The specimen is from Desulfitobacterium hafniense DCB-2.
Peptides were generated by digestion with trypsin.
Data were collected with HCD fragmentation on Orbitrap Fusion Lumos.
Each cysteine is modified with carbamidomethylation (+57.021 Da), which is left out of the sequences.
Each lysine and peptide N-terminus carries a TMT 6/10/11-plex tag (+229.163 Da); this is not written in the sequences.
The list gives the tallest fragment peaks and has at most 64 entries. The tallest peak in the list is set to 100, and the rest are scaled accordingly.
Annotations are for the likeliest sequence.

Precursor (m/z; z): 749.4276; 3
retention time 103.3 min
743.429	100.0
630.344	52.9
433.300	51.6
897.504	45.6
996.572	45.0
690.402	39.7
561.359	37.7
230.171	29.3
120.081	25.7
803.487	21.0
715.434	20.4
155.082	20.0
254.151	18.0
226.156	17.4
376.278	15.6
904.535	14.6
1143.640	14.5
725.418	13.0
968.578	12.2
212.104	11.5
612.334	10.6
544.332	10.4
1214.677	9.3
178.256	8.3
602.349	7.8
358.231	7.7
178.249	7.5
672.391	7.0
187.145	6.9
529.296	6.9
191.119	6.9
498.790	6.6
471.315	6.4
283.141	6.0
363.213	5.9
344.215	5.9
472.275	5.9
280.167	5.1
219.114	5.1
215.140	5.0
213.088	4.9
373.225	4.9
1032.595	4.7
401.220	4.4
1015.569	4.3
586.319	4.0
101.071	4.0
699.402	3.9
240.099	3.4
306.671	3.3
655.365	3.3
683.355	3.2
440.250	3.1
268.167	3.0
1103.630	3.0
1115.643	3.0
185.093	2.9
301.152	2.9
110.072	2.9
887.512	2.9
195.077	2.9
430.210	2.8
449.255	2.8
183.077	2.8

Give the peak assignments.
{"y1": 376.28, "y2": 433.30, "y3": 561.36, "y4": 690.40, "y5": 803.49, "y6": 904.54, "y7": 1032.60, "y8": 1103.63, "b1": 344.22, "b2": 472.28, "b3": 529.30, "b4": 630.34, "b5": 743.43, "b7": 897.50, "b8": 996.57, "b9": 1143.64, "b10": 1214.68, "y3-NH3": 544.33, "y4-H2O": 672.39, "y6-NH3": 887.51, "y7-NH3": 1015.57, "b4-H2O": 612.33, "b5-H2O": 725.42, "a4": 602.35, "a5": 715.43, "a8": 968.58, "a9": 1115.64, "internal PG": 155.08, "internal TL-CO": 187.15, "internal FA-CO": 191.12, "internal TL": 215.14, "internal FA": 219.11, "internal PGV": 254.15, "internal LPG": 268.17, "internal AQT-H2O": 283.14, "internal AQT": 301.15, "internal PGVF": 401.22, "Q immonium": 101.07, "F immonium": 120.08, "whole tag": 230.17}

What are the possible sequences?
1. NQGTLPGVFAQTLEQGK (prob. 99%)

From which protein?
Carbamoyl phosphate synthase small chain (carA, B8FT11), residues 127 to 143.